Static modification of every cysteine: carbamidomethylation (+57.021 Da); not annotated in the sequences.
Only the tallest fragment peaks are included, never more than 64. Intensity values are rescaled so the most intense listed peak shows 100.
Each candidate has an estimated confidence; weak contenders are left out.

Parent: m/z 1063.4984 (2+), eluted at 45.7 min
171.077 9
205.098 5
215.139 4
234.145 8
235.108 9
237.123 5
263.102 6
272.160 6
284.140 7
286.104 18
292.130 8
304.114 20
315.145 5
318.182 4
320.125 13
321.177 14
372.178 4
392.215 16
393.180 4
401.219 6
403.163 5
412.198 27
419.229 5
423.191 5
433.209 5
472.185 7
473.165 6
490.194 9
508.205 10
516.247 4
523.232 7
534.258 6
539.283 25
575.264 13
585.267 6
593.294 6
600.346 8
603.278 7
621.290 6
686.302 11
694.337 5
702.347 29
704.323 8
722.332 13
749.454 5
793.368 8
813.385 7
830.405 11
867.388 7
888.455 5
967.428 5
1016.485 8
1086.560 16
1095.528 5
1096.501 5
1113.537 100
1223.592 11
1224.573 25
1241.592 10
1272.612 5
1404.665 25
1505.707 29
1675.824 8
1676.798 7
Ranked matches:
* STDFGLTYQPWQYFASSK, probability 99%
Modified residues: none; Chemical formula: C100H136N22O30; Theoretical neutral mass: 2124.9793 Da; Mass error: +1.4 ppm; Intensity explained: 82%; Backbone bonds with an ion: 14 of 17; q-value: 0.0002; Measured neutral mass: 2124.982 Da
Labelled peaks: 171.077 -> b2-H2O, 205.098 -> internal FG, 215.139 -> internal LT, 234.145 -> y2, 235.108 -> internal DF-CO, 263.102 -> internal DF, 272.160 -> internal GLT, 284.140 -> internal PW, 286.104 -> b3-H2O, 292.130 -> internal YQ, 304.114 -> b3, 315.145 -> internal WQ, 318.182 -> internal FGL, 320.125 -> internal DFG, 321.177 -> y3, 392.215 -> y4, 393.180 -> internal TYQ, 412.198 -> internal QPW, 419.229 -> internal FGLT, 433.209 -> internal DFGL, 490.194 -> b5-H2O, 508.205 -> b5, 539.283 -> y5, 575.264 -> internal YQPW, 593.294 -> a6, 603.278 -> b6-H2O, 621.290 -> b6, 694.337 -> a7, 702.347 -> y6, 704.323 -> b7-H2O, 722.332 -> b7, 793.368 -> internal PWQYFA, 813.385 -> y7-NH3, 830.405 -> y7, 867.388 -> b8-H2O, 1016.485 -> y8, 1095.528 -> y9-H2O, 1113.537 -> y9, 1223.592 -> y10-H2O, 1224.573 -> y10-NH3, 1241.592 -> y10, 1404.665 -> y11, 1505.707 -> y12, 1675.824 -> y14

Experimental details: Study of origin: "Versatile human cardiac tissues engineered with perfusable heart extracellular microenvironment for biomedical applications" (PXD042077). The sample derives from Sus scrofa domesticus. Conditions of this sample: material: decellularized heart extracellular matrix hydrogel. The enzyme used for digestion was trypsin. MS instrument: Q Exactive HF | fragmentation: HCD.